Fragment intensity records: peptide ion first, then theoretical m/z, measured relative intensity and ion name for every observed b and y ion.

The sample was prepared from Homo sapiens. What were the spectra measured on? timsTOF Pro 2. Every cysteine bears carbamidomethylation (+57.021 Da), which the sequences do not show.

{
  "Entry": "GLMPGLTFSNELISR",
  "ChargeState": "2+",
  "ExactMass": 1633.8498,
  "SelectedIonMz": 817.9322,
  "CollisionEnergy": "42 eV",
  "ions": [[456.228, 89, "b5"], [488.319, 59, "y4"], [569.312, 69, "b6"], [617.362, 44, "y5"], [670.359, 40, "b7"], [731.405, 38, "y6"], [817.428, 33, "b8"], [818.437, 65, "y7"], [965.505, 43, "y8"], [1018.503, 47, "b10"], [1066.553, 100, "y9"], [1179.637, 22, "y10"], [1236.658, 9, "y11"], [1333.711, 85, "y12"]]
}

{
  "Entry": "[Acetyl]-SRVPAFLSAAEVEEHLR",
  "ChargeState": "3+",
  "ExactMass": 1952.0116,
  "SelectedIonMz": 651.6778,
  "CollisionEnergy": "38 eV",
  "ions": [[350.692, 20, "b6²⁺"], [385.219, 28, "b3"], [391.711, 35, "y6²⁺"], [407.235, 21, "b7²⁺"], [425.262, 22, "y3"], [491.751, 33, "y8²⁺"], [527.270, 27, "y9²⁺"], [553.309, 30, "b5"], [554.305, 62, "y4"], [627.328, 3, "y11²⁺"], [683.347, 55, "y5"], [700.364, 72, "b13²⁺"], [700.378, 100, "b6"], [782.416, 23, "y6"], [813.462, 10, "b7"], [834.441, 15, "y15²⁺"], [900.494, 24, "b8"], [911.458, 25, "y7"], [912.492, 16, "y16²⁺"], [971.531, 36, "b9"], [982.495, 40, "y8"], [1042.568, 17, "b10"], [1053.532, 19, "y9"], [1140.564, 28, "y10"], [1171.611, 14, "b11"], [1270.679, 20, "b12"]]
}

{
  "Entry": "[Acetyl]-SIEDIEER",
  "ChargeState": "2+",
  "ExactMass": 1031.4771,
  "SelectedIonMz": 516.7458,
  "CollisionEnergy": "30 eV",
  "ions": [[243.134, 74, "b2"], [304.162, 43, "y2"], [433.204, 50, "y3"], [487.203, 100, "b4"], [546.288, 49, "y4"], [600.288, 20, "b5"], [729.330, 47, "b6"], [790.358, 48, "y6"]]
}